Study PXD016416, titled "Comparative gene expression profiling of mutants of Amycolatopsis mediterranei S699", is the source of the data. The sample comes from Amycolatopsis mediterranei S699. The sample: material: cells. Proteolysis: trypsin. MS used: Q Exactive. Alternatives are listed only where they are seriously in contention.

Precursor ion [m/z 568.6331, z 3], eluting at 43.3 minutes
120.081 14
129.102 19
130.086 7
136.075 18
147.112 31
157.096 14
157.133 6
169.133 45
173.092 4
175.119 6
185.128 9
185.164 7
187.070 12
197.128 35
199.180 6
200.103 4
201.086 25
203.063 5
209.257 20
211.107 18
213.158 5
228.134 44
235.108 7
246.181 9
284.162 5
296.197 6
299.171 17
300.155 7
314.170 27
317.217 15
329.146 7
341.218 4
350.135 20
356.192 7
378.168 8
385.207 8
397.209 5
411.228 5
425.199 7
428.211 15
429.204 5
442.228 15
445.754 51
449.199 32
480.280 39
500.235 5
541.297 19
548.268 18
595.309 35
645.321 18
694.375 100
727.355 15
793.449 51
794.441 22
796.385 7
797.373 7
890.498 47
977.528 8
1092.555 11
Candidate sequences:
1) VQAELADSPVVDYAVK 0.99
PTMs: none
Calculated monoisotopic mass: 1702.8778 Da
Precursor mass error: -0.2 ppm
Share of listed intensity explained: 85%
Bond coverage: 14 of 15
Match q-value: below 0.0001
From protein: ABC transporter substrate-binding protein (RAM_47230, A0A9R0P7T3)
Protein positions: 214-229
Organism: Amycolatopsis mediterranei
Peak labels: 694.375 = y6, 445.754 = y8++, 793.449 = y7, 890.498 = y8, 169.133 = internal PV-CO, 228.134 = b2, 480.280 = y4, 197.128 = internal PV, 595.309 = y5, 449.199 = internal VDYA, 147.112 = y1, 314.170 = internal AEL, 201.086 = internal AE, 350.135 = internal DYA, 541.297 = b5, 129.102 = y1-H2O, 136.075 = imm Y, 211.107 = b2-NH3, 645.321 = internal PVVDYA, 299.171 = b3, 442.228 = internal QAEL, 727.355 = b7, 428.211 = b4, 317.217 = y3, 187.070 = internal AD, 1092.555 = y10, 185.128 = internal LA, 246.181 = y2, 385.207 = internal AELA, 977.528 = y9, 378.168 = internal VDY, 300.155 = internal LAD, 796.385 = b8-H2O, 797.373 = b8-NH3, 235.108 = internal YA, 329.146 = internal QAE, 130.086 = y1-NH3, 296.197 = internal PVV, 157.133 = internal LA-CO, 284.162 = internal SPV, 200.103 = internal QA, 173.092 = internal AE-CO